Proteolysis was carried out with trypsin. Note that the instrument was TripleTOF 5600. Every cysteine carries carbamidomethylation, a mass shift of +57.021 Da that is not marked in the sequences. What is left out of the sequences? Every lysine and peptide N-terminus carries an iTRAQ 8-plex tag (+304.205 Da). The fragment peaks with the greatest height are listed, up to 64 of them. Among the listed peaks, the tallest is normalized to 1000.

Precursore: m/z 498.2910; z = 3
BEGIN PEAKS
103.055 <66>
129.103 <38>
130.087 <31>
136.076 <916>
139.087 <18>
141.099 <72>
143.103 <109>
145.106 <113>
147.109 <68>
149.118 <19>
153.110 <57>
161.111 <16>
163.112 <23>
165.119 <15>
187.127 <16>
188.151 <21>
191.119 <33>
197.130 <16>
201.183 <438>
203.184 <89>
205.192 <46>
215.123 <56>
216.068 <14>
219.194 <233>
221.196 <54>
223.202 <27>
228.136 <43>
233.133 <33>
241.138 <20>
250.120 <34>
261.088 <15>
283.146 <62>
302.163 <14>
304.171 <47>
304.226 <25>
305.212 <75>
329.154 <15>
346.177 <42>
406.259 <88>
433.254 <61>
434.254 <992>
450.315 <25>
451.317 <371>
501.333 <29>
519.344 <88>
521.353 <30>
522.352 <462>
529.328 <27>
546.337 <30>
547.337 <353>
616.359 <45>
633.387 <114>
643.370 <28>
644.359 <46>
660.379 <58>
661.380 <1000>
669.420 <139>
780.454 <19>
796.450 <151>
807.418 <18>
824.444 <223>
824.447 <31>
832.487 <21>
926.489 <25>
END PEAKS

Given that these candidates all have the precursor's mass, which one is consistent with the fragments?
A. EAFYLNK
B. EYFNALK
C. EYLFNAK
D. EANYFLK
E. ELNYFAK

ELNYFAK, candidate E.

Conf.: near certain
Fragment assignments: 451.317 y1; 522.352 y2; 669.420 y3; 832.487 y4; 434.254 b1; 547.337 b2; 661.380 b3; 824.447 b4; 529.328 b2-H2O; 643.370 b3-H2O; 644.359 b3-NH3; 807.418 b4-NH3; 406.259 a1; 519.344 a2; 633.387 a3; 796.450 a4; 136.076 imm Y; 305.212 intact tag